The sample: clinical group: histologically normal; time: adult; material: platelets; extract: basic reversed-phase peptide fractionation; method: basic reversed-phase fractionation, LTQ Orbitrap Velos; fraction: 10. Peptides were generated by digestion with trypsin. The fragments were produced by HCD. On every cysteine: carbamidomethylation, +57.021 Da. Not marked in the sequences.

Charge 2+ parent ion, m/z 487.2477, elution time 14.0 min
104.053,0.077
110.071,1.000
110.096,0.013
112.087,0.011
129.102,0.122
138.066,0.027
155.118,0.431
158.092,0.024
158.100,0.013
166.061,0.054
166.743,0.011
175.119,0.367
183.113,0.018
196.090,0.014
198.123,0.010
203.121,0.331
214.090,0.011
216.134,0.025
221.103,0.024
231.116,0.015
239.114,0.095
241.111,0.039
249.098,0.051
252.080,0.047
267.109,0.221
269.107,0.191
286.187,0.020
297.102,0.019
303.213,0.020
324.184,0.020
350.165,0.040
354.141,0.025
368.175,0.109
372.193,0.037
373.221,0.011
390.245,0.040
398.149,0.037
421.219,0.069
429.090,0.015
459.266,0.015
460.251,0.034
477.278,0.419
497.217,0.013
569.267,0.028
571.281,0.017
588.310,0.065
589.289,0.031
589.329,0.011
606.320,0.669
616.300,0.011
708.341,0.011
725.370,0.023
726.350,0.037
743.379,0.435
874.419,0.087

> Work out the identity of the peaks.
y1+ +R 175.119, y2+ +K 303.213, y3+ +S 390.245, y4+ +S 477.278, y5+ +E 606.320, y6+ +H 743.379, y6++ 372.193, y7+ +M 874.419, b2+ +VM 231.116, b3+ +H 368.175, b4+ +E 497.217, y1-NH3+ 158.092, y2-NH3+ 286.187, y3-NH3+ 373.221, y4-H2O+ 459.266, y4-NH3+ 460.251, y5-H2O+ 588.310, y5-NH3+ 589.289, y6-H2O+ 725.370, y6-NH3+ 726.350, b3-H2O+ 350.165, a2+ 203.121, int(SK-H2O) 198.123, int(SK) 216.134, int(HE-CO) 239.114, int(MH-CO) 241.111, int(HE-H2O) 249.098, int(HE) 267.109, int(MH) 269.107, int(HES) 354.141, int(MHE) 398.149, imm M 104.053, imm H 110.071, imm R-NH3 112.087

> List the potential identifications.
VMHESSKR
Probability correct: 0.99

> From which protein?
Bridging integrator 2 (BIN2, Q9UBW5), residues 73 to 80.

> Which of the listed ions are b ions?
b2, b3 and b4.